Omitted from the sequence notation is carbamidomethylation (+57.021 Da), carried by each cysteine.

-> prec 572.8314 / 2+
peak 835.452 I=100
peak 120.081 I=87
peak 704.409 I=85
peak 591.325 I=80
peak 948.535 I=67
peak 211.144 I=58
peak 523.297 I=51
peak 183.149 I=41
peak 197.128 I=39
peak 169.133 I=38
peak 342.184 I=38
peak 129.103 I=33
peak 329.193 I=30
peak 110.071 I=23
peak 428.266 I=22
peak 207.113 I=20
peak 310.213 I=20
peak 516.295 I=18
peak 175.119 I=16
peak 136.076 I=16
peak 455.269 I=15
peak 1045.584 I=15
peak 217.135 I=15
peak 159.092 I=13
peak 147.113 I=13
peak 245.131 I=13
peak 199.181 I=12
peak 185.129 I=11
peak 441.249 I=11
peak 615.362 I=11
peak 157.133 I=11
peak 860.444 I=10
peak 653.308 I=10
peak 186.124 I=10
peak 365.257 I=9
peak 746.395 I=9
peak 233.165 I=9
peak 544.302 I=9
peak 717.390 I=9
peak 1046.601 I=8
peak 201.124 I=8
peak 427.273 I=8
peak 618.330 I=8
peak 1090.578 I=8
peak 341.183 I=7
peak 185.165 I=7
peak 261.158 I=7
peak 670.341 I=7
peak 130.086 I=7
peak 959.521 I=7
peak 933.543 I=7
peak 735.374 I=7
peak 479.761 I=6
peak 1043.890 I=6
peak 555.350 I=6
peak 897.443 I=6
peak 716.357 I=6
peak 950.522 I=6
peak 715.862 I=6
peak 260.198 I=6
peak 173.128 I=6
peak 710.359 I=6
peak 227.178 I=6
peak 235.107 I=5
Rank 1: VPLMLYVPGR
Confidence in the match: very strong
Formula: C54H89N13O12S | Monoisotopic mass: 1143.6474 Da | Precursor error: +0.7 ppm | Matched intensity: 62% | Bonds covered: 8 of 9 | From protein: Iduronate 2-sulfatase (Ids, Q08890) | Residues: 359-368 | Order taken from the database: P8-G9
Assigned peaks:
Y immonium: 136.076
a2+: 169.133
y1+: 175.119
PL-CO internal: 183.149
b2+: 197.128
PL internal: 211.144
LM-CO internal: 217.135
LM internal: 245.131
b3+: 310.213
y3+: 329.193
PLM internal: 342.184
y4+: 428.266
b4+: 441.249
PLML internal: 455.269
y9++: 523.297
y5+: 591.325
PLMLY internal: 618.330
y6+: 704.409
b6+: 717.390
y7+: 835.452
y8+: 948.535
y9+: 1045.584

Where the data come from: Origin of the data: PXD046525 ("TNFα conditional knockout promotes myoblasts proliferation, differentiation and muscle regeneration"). Taxon: Mus musculus. Experimental condition: material: primary myoblasts; genotype: floxed control (Tnf flox); time: 2 days differentiation; extract: cytoplasmic protein fraction. The protein sample was treated with trypsin for digestion. Acquisition details: instrument Orbitrap Exploris 480, fragmentation HCD.